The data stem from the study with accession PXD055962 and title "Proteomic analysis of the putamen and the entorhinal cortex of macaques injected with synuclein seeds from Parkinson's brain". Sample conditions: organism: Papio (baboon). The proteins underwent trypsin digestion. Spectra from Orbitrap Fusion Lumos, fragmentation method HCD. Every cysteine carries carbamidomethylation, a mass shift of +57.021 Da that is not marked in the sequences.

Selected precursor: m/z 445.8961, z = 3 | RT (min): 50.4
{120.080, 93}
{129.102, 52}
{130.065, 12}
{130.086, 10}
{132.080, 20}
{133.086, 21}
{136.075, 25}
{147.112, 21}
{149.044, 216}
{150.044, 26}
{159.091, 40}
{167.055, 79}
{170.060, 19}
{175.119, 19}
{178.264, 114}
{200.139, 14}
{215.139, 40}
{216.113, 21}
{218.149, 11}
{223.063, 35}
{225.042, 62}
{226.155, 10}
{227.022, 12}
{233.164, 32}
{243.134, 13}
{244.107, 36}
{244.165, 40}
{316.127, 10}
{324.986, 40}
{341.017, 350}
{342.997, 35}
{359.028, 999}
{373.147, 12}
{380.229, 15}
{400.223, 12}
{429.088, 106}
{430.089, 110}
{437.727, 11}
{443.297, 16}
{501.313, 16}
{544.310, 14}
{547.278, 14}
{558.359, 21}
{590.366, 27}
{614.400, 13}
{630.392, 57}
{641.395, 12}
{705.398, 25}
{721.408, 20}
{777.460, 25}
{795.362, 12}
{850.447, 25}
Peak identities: 147.112 y(1) +K; 244.165 y(2) +P; 443.297 y(4) +AK; 590.366 y(5) +F; 721.408 y(6) +M; 850.447 y(7) +E; 547.278 y(9)++ +GW; 243.134 b(2) +LE; 129.102 y(1)-H2O; 130.086 y(1)-NH3; 226.155 y(2)-H2O; 215.139 a(2); 120.080 imm(F); 159.091 imm(W)
Match: LEGWEMFAKPK - strong, 90%
Modifications: none; Error: -2.1 ppm; Source protein: NADH dehydrogenase [ubiquinone] 1 alpha subcomplex subunit 11 (NDUFA11, A0A0A0MU92); Residues: 130-140; Precursor neutral mass: 1334.666 Da; Stretches of unproven order: L1-E2, G3-W4, A8-K9